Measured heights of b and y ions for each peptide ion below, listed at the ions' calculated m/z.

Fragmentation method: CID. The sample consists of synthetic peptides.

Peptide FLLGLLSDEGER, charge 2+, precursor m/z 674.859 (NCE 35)
261.160 17 b2
304.162 2 y2
361.183 8 y3
374.244 7 b3
403.188 6 y7^2+
431.265 19 b4
459.730 2 y8^2+
490.226 14 y4
544.349 27 b5
544.783 76 y10^2+
601.325 4 y11^2+
605.253 30 y5
657.433 46 b6
692.285 100 y6
744.465 11 b7
805.369 99 y7
859.492 8 b8
918.453 17 y8
975.474 60 y9
988.535 6 b9
1045.556 2 b10
1088.558 40 y10
1174.599 4 b11

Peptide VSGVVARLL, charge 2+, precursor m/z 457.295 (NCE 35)
132.102 3 y1
187.108 14 b2
244.129 9 b3
245.186 9 y2
286.200 2 y5^2+
335.206 6 b7^2+
343.198 48 b4
364.245 3 y7^2+
391.748 37 b8^2+
401.287 60 y3
407.761 6 y8^2+
442.266 33 b5
472.324 49 y4
513.303 6 b6
571.393 100 y5
669.404 12 b7
670.461 12 y6
727.482 39 y7
782.488 21 b8
814.515 8 y8

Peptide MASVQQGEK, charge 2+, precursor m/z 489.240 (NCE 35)
147.113 2 y1
203.085 20 b2
276.155 2 y2
290.117 9 b3
295.151 1 y5^2+
333.177 9 y3
388.201 8 y7^2+
389.185 3 b4
423.719 7 y8^2+
461.235 15 y4
517.244 4 b5
589.294 39 y5
645.302 3 b6
688.362 15 y6
702.324 2 b7
775.394 100 y7
831.367 5 b8
846.432 27 y8

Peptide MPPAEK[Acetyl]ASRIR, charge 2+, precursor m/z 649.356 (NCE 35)
229.101 7 b2
288.203 9 y2
301.690 2 y5^2+
326.153 7 b3
348.673 3 b6^2+
384.191 2 b7^2+
386.743 26 y6^2+
397.190 9 b4
444.304 6 y3
451.264 3 y7^2+
486.783 8 y8^2+
505.758 19 b9^2+
526.233 17 b5
531.336 7 y4
535.309 100 y9^2+
562.300 17 b10^2+
583.836 64 y10^2+
602.373 11 y5
696.339 9 b6
767.376 9 b7
772.479 20 y6
854.408 4 b8
901.521 6 y7
972.559 18 y8
1010.509 18 b9
1069.611 36 y9
1123.593 30 b10
1166.664 2 y10